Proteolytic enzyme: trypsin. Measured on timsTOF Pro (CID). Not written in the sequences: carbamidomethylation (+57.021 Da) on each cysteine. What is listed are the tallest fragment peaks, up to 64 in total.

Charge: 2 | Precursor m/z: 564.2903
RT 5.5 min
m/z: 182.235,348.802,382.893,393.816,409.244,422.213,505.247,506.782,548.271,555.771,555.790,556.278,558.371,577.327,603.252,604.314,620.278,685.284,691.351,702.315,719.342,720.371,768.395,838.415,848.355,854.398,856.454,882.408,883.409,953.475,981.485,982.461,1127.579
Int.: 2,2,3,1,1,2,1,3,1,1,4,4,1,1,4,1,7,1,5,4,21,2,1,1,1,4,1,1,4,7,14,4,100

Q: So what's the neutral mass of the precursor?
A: 1126.566 Da, calculated as (m/z − 1.00728) × 2.

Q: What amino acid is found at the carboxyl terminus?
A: Lysine, written K.

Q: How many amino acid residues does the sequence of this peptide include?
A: Length: 9 residues.

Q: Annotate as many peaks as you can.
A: 409.244 is y3 +YVK, 856.454 is y7, 506.782 is y8++ +R, 620.278 is b5, 719.342 is b6 +V, 882.408 is b7 +Y, 981.485 is b8 +V, 603.252 is b5-NH3, 702.315 is b6-NH3, 691.351 is a6, 1127.579 is prec, 505.247 is int(RYAN)

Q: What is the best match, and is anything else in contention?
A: {"DRYANVYVK": 0.99}